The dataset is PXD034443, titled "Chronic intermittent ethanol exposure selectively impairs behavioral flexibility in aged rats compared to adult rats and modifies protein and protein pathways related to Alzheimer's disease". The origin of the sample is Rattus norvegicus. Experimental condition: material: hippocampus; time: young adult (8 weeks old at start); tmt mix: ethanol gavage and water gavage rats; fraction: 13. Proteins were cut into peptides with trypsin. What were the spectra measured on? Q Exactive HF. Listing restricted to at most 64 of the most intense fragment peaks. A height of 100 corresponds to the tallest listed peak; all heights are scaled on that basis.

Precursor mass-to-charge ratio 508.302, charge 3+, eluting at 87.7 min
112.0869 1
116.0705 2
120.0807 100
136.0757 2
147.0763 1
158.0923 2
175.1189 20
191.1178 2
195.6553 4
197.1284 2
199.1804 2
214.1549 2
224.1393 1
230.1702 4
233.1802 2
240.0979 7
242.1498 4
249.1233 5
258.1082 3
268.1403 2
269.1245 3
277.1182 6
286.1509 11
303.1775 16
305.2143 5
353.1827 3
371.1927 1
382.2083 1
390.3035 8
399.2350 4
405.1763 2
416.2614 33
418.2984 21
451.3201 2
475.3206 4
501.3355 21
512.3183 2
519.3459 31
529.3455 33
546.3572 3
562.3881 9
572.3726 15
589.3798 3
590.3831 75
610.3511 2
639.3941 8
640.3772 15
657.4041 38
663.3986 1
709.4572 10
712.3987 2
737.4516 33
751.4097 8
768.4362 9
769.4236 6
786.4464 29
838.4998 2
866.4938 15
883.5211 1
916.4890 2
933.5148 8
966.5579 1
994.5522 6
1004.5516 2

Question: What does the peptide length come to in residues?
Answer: Its length is 10 residues.

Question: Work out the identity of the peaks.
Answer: [(175.12, "y1"), (303.18, "y2"), (416.26, "y3"), (529.35, "y4"), (657.40, "y5"), (786.45, "y6"), (933.51, "y7"), (1004.55, "y8"), (418.30, "b1"), (519.35, "b2"), (590.38, "b3"), (737.45, "b4"), (866.49, "b5"), (994.55, "b6"), (158.09, "y1-NH3"), (286.15, "y2-NH3"), (399.24, "y3-NH3"), (512.32, "y4-NH3"), (640.38, "y5-NH3"), (768.44, "y6-H2O"), (769.42, "y6-NH3"), (916.49, "y7-NH3"), (501.34, "b2-H2O"), (572.37, "b3-H2O"), (390.30, "a1"), (562.39, "a3"), (709.46, "a4"), (838.50, "a5"), (966.56, "a6"), (214.15, "int QL-CO"), (240.10, "int EQ-H2O"), (242.15, "int QL"), (249.12, "int FE-CO"), (258.11, "int EQ"), (277.12, "int FE"), (353.18, "int EQL-H2O"), (371.19, "int EQL"), (405.18, "int FEQ"), (112.09, "immonium R-NH3"), (120.08, "immonium F"), (305.21, "intact tag")]

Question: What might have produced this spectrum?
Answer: [+304.2071]-ITAFEQLIQR [almost certain, 99%]